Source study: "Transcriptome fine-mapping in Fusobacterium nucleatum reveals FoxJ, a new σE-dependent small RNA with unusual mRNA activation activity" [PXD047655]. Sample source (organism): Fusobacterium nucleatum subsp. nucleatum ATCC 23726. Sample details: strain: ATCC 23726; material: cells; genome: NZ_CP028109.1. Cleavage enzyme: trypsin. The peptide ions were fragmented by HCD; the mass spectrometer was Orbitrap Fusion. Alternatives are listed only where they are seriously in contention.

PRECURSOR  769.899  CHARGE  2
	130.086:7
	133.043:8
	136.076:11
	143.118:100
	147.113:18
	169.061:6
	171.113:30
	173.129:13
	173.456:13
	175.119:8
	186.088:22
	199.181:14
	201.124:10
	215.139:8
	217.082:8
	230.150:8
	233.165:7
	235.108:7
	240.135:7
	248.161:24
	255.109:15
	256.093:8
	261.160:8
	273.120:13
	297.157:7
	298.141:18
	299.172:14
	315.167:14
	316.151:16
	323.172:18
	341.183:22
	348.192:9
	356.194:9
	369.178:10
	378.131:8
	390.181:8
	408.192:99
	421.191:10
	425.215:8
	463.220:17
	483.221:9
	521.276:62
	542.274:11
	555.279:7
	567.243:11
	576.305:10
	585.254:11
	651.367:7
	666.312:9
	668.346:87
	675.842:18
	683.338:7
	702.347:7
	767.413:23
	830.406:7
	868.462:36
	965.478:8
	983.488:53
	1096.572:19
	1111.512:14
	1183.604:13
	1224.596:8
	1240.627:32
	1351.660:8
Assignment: GIQGSIDTVFLC[+57.0215]TK (99%)
Modified residues: carbamidomethylation on C12
Chemical formula: C67H111N17O22S
Calculated monoisotopic mass: 1537.7810 Da
Protein: Oxidoreductase, short chain dehydrogenase/reductase family protein (HMPREF0397_1946, D5RFG1)
Location: 119-132
Organism: Fusobacterium nucleatum
Precursor neutral mass: 1537.783 Da
Explained peaks:
| m/z | ion |
|---|---|
| 143.118 | a2 |
| 408.192 | y3 |
| 668.346 | y5 |
| 521.276 | y4 |
| 983.488 | y8 |
| 868.462 | y7 |
| 1240.627 | y11 |
| 171.113 | b2 |
| 248.161 | y2 |
| 767.413 | y6 |
| 186.088 | internal-QG |
| 1096.572 | y9 |
| 298.141 | internal-SID-H2O |
| 675.842 | y12-H2O^2+ |
| 147.113 | y1 |
| 463.220 | internal-DTVF |
| 316.151 | internal-SID |
| 255.109 | internal-QGS-H2O |
| 299.172 | b3 |
| 173.129 | internal-SI-CO |
| 1183.604 | y10 |
| 273.120 | internal-QGS |
| 421.191 | internal-FLC[+57.0215] |
| 201.124 | internal-SI |
| 356.194 | b4 |
| 348.192 | internal-TVF |
| 390.181 | y3-H2O |
| 230.150 | y2-H2O |
| 965.478 | y8-H2O |
| 133.043 | immonium C(cam) |
| 261.160 | internal-FL |
| 1351.660 | y12-NH3 |
| 217.082 | internal-DT |
| 425.215 | b5-H2O |
| 130.086 | y1-NH3 |
| 233.165 | internal-FL-CO |